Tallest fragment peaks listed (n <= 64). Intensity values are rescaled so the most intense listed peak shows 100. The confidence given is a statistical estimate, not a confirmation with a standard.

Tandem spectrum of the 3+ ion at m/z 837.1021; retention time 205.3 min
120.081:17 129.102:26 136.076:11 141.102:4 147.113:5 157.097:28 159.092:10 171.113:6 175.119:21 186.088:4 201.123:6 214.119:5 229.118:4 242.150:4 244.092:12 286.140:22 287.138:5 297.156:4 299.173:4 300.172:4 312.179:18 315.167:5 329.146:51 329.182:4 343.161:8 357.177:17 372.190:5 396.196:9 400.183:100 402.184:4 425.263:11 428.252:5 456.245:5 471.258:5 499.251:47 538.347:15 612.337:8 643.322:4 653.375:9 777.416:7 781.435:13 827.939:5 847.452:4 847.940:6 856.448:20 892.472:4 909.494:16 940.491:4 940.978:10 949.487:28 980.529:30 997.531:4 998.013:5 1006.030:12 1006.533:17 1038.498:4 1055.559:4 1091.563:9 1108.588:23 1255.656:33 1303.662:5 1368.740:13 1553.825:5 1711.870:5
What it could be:
1. [+43.0058]-LGDAVIWGTGQLFQAQQDLLHR, near certain
PTMs: carbamylation on the N-terminus; Intensity explained: 90%; Backbone bonds with an ion: 20 of 21; Protein: Nuclear pore complex protein Nup160 (NUP160, Q12769); Location: 744-765; Observed mass: 2508.284 Da; Order taken from the database: G10-Q11
Marked peaks: b(4) at 400.183 | b(3) at 329.146 | b(5) at 499.251 | y(10) at 1255.656 | y(8) at 980.529 | b(1) at 157.097 | y(16) 2+ at 949.487 | a(1) at 129.102 | y(9) at 1108.588 | DAV internal at 286.140 | y(1) at 175.119 | y(15) 2+ at 856.448 | y(2) at 312.179 | imm. F at 120.081 | y(17) 2+ M+1 at 1006.533 | QDL internal at 357.177 | y(7) at 909.494 | y(4) at 538.347 | y(6) at 781.435 | y(11) at 1368.740 | y(17) 2+ at 1006.030 | QD internal at 244.092 | y(3) at 425.263 | imm. W at 159.092 | y(16)-NH3 2+ at 940.978 | y(5) at 653.375 | y(9)-NH3 at 1091.563 | b(6) at 612.337 | GDAV internal at 343.161 | y(13) 2+ at 777.416 | y(15)-NH3 2+ at 847.940 | DL-CO internal at 201.123 | AV internal at 171.113 | TGQ internal at 287.138 | y(14) 2+ at 827.939 | b(2) at 214.119 | a(4) at 372.190 | y(13) at 1553.825 | a(5) at 471.258 | y(15)-H2O 2+ at 847.452 | QL internal at 242.150 | GQ internal at 186.088 | GQL internal at 299.173 | y(7)-NH3 at 892.472 | y(16)-H2O 2+ at 940.491 | y(18) 2+ at 1055.559 | IW internal at 300.172 | DL internal at 229.118

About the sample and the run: This sample is of Homo sapiens origin. The sample: run type: fraction series; strain: HEK293; material: cells; dose: 250 µg peptide; fraction: 02. Proteins were subjected to digestion with trypsin. Peptide fragmentation: HCD.